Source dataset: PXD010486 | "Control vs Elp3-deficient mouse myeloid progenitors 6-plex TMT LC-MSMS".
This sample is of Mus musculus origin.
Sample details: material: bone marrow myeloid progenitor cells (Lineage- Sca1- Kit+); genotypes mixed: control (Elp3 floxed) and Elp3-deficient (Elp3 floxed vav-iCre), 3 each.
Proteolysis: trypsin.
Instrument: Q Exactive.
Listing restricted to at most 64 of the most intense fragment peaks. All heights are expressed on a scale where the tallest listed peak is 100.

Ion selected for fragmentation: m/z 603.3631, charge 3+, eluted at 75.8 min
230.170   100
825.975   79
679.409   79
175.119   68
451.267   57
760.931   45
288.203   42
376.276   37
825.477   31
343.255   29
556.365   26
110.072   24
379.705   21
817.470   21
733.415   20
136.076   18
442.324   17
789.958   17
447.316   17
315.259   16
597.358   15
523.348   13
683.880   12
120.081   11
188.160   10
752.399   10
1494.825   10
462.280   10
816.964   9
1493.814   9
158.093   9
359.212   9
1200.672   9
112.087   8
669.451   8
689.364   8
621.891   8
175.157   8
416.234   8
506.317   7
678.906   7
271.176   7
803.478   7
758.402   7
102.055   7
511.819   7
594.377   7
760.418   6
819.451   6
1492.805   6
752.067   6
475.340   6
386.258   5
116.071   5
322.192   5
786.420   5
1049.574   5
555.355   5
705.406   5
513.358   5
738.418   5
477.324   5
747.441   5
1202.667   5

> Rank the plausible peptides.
{"[+229.1629]-LVNLSEK[+229.1629]DYIR": "high, 99%"}

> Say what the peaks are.
102.055 (immonium E), 112.087 (immonium R-NH3), 136.076 (immonium Y), 158.093 (y1-NH3), 175.119 (y1), 230.170 (intact tag), 271.176 (y2-NH3), 288.203 (y2), 315.259 (a1), 343.255 (b1), 442.324 (b2), 451.267 (y3), 462.280 (y5 2+), 556.365 (b3), 597.358 (precursor-H2O 3+), 621.891 (b7 2+), 669.451 (b4), 679.409 (b8 2+), 683.880 (y9 2+), 689.364 (SEK[+229.1629]D internal), 733.415 (y10 2+)

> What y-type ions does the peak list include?
y1, y2, y3, y5, y9 and y10.

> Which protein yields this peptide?
Obg-like ATPase 1 (Ola1, Q9CZ30), residues 228 to 238.

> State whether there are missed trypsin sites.
Number missed: 1, directly after K7.